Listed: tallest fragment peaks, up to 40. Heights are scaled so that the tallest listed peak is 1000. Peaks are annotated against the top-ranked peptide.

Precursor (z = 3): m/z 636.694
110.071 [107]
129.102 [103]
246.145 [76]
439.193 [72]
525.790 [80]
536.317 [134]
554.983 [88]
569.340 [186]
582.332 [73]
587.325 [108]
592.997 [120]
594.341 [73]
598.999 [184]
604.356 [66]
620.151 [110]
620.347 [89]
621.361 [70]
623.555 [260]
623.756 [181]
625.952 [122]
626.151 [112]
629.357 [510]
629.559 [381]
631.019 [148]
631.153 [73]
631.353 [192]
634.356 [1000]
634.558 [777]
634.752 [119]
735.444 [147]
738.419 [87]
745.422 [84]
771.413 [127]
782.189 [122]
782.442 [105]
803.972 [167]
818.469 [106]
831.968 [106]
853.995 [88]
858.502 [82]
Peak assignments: 246.145: y2 +NI | 745.422: y7 | 858.502: y8 +L | 735.444: y13++ | 803.972: y14++ +H | 536.317: y14+++ | 569.340: y15+++ +V | 439.193: b4 | 525.790: b9++ | 582.332: b10++ +L | 831.968: b15++ | 631.019: prec-NH3+++ | 110.071: imm H | 631.353: prec-NH3+++ isotope
Peptide: SDVHEVRKVLGEKGKNI
Confidence in the match: high
Chemical formula: C82H142N26O26; Backbone bonds with an ion: 6 of 16; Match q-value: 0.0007; Protein: Pyruvate kinase PKM (PKM, P14618); Position in protein: 249-265; Taxon: Homo sapiens; Measured neutral mass: 1907.060 Da

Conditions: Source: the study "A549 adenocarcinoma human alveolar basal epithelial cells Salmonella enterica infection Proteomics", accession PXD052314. The study covers Escherichia coli and Homo sapiens. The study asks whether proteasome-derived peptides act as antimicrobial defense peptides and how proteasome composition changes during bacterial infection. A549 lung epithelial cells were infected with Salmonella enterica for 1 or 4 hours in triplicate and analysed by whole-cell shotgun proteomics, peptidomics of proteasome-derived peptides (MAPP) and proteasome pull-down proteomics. Sample conditions: strain: A549; material: cells. The peptides were not produced by a protease digestion step. MS instrument: Orbitrap Exploris 480 | fragmentation: HCD.